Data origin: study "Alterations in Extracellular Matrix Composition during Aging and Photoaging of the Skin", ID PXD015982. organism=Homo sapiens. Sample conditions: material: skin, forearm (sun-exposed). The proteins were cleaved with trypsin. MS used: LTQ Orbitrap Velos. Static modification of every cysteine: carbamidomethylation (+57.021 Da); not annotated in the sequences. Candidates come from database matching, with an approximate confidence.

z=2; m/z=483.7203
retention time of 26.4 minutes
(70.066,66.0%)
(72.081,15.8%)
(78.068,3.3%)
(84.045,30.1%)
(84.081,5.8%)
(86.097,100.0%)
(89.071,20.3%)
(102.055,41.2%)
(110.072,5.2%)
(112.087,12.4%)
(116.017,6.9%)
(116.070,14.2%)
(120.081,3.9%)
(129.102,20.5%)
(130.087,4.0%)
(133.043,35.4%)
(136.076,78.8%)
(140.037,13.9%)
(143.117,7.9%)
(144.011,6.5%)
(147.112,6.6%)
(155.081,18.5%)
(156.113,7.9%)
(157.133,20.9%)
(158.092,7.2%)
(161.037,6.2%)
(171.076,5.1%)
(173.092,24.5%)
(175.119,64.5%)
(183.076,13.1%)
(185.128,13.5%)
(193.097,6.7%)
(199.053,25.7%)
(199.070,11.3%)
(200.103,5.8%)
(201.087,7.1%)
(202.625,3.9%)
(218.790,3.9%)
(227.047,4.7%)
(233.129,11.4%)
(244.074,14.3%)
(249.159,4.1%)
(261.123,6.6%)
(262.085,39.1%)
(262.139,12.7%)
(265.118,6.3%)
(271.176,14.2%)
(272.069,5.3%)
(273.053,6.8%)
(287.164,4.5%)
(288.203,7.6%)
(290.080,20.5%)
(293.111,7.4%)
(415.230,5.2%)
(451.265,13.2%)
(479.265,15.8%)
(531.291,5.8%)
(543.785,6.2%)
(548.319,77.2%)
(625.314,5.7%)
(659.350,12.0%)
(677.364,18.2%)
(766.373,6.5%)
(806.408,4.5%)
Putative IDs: {"CEEPYLR": "confident"}
Modifications: only the fixed ones
Theoretical neutral mass: 965.4277 Da
Bond coverage: 6 of 6
From protein: Fibulin-5 (FBLN5, Q9UBX5)
Organism: Homo sapiens
Neutral mass: 965.426 Da
Peak identities:
y(1) 175.119
y(2) 288.203
y(3) 451.265
y(4) 548.319
y(5) 677.364
y(6) 806.408
b(2) 290.080
y(1)-NH3 158.092
y(2)-NH3 271.176
y(4)-NH3 531.291
y(5)-H2O 659.350
b(2)-H2O 272.069
a(1) 133.043
a(2) 262.085
PY-CO internal 233.129
PY internal 261.123
imm(P) 70.066
imm(E-H2O) 84.045
imm(L/I) 86.097
imm(E) 102.055
imm(R-NH3) 112.087
imm(Y) 136.076